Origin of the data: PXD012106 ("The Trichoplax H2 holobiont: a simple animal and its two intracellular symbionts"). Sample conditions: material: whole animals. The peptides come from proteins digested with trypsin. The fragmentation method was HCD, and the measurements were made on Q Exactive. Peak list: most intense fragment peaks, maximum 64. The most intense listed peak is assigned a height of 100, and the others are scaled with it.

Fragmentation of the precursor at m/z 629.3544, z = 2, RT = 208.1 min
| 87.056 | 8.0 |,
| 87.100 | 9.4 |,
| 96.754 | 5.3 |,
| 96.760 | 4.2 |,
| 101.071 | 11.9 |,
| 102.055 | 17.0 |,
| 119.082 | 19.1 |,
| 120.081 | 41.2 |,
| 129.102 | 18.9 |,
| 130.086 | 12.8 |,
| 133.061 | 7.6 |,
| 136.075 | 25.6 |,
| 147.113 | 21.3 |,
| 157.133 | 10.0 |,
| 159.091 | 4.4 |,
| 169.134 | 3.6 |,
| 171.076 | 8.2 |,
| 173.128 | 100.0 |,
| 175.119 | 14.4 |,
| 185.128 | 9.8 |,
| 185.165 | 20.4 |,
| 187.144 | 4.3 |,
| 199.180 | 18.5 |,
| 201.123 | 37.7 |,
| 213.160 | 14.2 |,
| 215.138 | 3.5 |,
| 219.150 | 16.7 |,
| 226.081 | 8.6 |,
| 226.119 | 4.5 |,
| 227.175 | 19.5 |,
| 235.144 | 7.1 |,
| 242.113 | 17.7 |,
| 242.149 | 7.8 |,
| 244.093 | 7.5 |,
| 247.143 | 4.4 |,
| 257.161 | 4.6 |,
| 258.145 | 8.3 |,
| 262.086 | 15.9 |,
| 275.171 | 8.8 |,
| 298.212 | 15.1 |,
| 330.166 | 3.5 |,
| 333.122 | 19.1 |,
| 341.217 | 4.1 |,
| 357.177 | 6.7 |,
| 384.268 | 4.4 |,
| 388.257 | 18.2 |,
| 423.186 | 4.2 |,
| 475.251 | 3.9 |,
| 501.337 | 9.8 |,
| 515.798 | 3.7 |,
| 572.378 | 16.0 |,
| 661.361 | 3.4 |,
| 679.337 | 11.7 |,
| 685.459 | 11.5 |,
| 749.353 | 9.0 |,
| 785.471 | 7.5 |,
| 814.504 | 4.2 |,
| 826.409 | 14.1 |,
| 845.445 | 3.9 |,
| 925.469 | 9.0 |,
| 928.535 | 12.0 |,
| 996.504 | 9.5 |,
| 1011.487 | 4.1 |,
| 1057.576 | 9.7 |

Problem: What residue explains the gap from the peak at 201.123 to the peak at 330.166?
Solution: Peak-to-peak difference 129.043; matches glutamate (E), residue mass 129.043.

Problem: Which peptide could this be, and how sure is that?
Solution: SLENEIAILQK, high

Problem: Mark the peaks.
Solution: 87.06 immonium N; 101.07 immonium Q; 102.06 immonium E; 129.10 y1-H2O; 130.09 y1-NH3; 147.11 y1; 173.13 a2; 201.12 b2; 257.16 y2-H2O; 258.15 y2-NH3; 275.17 y2; 298.21 IAI internal; 330.17 b3; 357.18 LEN internal; 388.26 y3; 501.34 y4; 572.38 y5; 685.46 y6; 814.50 y7; 928.54 y8; 1057.58 y9
Likely interfering peptide: TC[Carbamidomethyl]AVFGFGDVGK (2+), giving 262.09 b2; 333.12 b3; 475.25 y5; 679.34 y7; 826.41 y8